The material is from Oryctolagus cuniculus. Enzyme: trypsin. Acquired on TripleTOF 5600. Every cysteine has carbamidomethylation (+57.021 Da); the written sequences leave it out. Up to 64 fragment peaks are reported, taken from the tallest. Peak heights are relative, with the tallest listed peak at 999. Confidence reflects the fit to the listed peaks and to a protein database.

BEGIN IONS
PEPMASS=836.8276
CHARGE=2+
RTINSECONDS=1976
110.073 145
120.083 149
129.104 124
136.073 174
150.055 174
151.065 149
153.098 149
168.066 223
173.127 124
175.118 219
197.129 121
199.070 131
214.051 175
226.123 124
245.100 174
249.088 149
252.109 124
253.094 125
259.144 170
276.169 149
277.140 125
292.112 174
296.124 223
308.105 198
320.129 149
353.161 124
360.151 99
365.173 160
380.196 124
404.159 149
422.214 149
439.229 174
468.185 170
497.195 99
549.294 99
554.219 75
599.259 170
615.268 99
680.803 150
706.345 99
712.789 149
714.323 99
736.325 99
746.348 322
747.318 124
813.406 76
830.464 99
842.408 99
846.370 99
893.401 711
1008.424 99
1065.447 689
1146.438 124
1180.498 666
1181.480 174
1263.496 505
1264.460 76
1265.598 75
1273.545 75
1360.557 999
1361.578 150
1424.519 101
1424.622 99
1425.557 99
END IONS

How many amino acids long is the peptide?
13 residues in total.

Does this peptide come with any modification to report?
Yes, this peptide carries oxidation on M2 and oxidation on M4.

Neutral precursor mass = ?
1671.641 Da [(m/z − 1.00728) × 2].

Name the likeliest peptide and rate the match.
* TM(+15.99)PM(+15.99)DGDFFCYTR (confidence 99%)

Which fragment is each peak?
175.118 y1
276.169 y2
439.229 y3
599.259 y4
893.401 y6
1008.424 y7
1065.447 y8
712.789 y11++
249.088 b2
259.144 y2-NH3
1360.557 y11-CH4SO
120.083 immonium F
136.073 immonium Y

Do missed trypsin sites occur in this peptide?
Zero.

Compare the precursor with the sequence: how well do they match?
Calculated m/z: 836.8257; error: +2.3 ppm.